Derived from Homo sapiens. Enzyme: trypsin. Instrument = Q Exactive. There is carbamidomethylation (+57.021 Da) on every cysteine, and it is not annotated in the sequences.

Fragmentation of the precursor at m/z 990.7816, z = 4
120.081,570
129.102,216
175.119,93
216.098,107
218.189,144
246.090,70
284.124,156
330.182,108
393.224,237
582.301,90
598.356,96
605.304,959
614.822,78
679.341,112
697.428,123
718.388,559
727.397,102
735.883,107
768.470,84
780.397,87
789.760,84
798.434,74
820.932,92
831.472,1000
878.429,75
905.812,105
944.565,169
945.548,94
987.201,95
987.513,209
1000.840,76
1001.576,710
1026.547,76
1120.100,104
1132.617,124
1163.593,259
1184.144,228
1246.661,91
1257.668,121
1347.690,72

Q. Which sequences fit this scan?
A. AGVKLEVANM[Oxidation]QAELVAKPSVSVEFVTNMGIIIPDFAR
Probability: 0.99

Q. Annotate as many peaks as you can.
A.
831.472 → y7
605.304 → y5
1001.576 → y9
120.081 → imm F
718.388 → y6
393.224 → y3
1132.617 → y10
697.428 → b7
1257.668 → b24²⁺
679.341 → b13²⁺
735.883 → b14²⁺
216.098 → TN internal
598.356 → b6
175.119 → y1
820.932 → b16²⁺
1246.661 → y11
789.760 → b23³⁺
614.822 → b12²⁺
246.090 → NM internal